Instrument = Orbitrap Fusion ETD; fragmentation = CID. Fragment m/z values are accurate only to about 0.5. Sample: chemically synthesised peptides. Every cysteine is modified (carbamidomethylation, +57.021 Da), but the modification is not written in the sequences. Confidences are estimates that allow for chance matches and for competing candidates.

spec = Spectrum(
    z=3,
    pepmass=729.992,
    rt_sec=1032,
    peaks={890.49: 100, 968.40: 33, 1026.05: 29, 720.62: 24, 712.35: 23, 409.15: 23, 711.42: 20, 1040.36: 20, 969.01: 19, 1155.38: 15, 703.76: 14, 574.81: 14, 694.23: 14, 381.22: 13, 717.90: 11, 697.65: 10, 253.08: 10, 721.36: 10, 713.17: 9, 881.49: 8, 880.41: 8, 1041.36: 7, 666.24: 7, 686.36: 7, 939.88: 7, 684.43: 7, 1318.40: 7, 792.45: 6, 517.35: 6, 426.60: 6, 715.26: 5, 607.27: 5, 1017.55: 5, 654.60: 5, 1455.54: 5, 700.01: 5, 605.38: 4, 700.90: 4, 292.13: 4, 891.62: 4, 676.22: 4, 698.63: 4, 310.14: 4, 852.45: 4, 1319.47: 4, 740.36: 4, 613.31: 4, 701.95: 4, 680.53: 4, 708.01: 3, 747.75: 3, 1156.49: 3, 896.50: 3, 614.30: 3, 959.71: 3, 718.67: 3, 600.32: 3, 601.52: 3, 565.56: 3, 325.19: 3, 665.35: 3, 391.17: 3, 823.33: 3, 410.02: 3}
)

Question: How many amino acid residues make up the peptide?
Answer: Its length is 19 residues.

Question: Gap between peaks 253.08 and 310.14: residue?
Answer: Subtraction gives 57.06, which matches the residue mass of glycine (G) (57.02).

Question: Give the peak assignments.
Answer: b2 at 253.08, b3-H2O at 292.13, b3 at 310.14, a4 at 381.22, b4-H2O at 391.17, b4 at 409.15, b4 13C at 410.02, b9^2+ at 517.35, b10^2+ at 574.81, b6 at 605.38, y5 at 607.27, y6-H2O at 676.22, y6 at 694.23, b7-H2O at 715.26, b13^2+ at 747.75, y13^2+ at 792.45, y7 at 823.33, b8-H2O at 852.45, y8 at 880.41, y15-H2O^2+ at 881.49, y15^2+ at 890.49, y16^2+ at 939.88, y17^2+ at 968.40, y18^2+ at 1026.05, y9 at 1040.36, y9 13C at 1041.36, y10 at 1155.38, y10 13C at 1156.49, y11 at 1318.40, y11 13C at 1319.47, y12 at 1455.54

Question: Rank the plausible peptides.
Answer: HDGVPVKHYDCGESGNNFR
P(correct): 0.99
Alternative assignments: -

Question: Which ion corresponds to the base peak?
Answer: You are looking at y15^2+ at m/z 890.49, which corresponds to the last 15 residues (PVKHYDCGESGNNFR), charge 2+.

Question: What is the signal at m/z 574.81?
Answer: That's b10^2+ at m/z 574.81, in other words the first 10 residues (HDGVPVKHYD), charge 2+.